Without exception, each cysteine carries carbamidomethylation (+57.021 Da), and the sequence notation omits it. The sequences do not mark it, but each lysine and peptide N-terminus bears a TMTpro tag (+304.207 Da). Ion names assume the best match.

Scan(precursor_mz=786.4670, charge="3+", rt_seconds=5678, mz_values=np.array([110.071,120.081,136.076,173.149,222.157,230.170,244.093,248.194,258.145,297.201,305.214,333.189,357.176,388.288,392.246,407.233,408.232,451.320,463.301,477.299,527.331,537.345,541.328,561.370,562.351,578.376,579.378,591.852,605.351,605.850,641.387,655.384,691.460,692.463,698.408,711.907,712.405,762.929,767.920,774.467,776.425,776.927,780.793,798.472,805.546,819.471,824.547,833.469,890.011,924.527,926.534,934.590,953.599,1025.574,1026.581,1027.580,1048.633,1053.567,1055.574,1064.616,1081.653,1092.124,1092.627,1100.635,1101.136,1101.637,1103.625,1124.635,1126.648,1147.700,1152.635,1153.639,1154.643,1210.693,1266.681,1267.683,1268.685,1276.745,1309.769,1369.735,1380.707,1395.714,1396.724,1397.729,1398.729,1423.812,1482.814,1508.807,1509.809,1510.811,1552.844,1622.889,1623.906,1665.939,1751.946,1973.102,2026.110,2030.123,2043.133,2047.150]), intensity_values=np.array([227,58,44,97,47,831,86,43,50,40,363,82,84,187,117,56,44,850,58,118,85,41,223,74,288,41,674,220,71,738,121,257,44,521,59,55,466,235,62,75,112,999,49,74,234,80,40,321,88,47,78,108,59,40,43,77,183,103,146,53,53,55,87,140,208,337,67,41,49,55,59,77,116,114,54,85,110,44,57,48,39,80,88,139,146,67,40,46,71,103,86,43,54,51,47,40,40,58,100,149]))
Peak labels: {"int NE": 244.093, "tag ion": 305.214, "int QEV": 357.176, "b1": 392.246, "y1": 451.320, "b3^2": 477.299, "b4^2": 541.328, "y2-H2O": 561.370, "y2-NH3": 562.351, "y2": 579.378, "b5^2": 605.850, "b6^2": 655.384, "y3": 692.463, "b7^2": 712.405, "b8-H2O^2": 767.920, "b8^2": 776.927, "p-NH3^3": 780.793, "y4": 805.546, "b2": 824.547, "b9^2": 833.469, "b10^2": 890.011, "y5": 934.590, "b3": 953.599, "y6": 1048.633, "b4-NH3": 1064.616, "b4": 1081.653, "y7": 1147.700, "b5": 1210.693, "y8": 1276.745, "b6": 1309.769, "b7": 1423.812, "b8": 1552.844, "b9": 1665.939}
Likeliest peptide: SKEQEVNELLQK - 0.99
PTMs: only the fixed ones | Elemental formula: C85[13C]21H180N20[15N]6O32 | Calculated mass: 2356.3784 Da | Bonds covered: 11 of 11 | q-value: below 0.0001 | Protein: Ankycorbin (RAI14, Q9P0K7) | Protein positions: 844-855 | Protein's organism: Homo sapiens | Neutral mass: 2356.379 Da | Stretches of unproven order: none

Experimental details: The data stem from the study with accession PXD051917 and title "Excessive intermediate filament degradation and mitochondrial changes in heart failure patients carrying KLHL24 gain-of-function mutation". The sample derives from Homo sapiens. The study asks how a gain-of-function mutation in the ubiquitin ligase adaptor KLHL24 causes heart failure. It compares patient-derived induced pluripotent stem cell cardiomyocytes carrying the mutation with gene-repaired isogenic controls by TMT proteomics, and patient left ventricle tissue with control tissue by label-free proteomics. Enzyme: trypsin. Fragmentation by HCD; spectra measured on Orbitrap Exploris 480.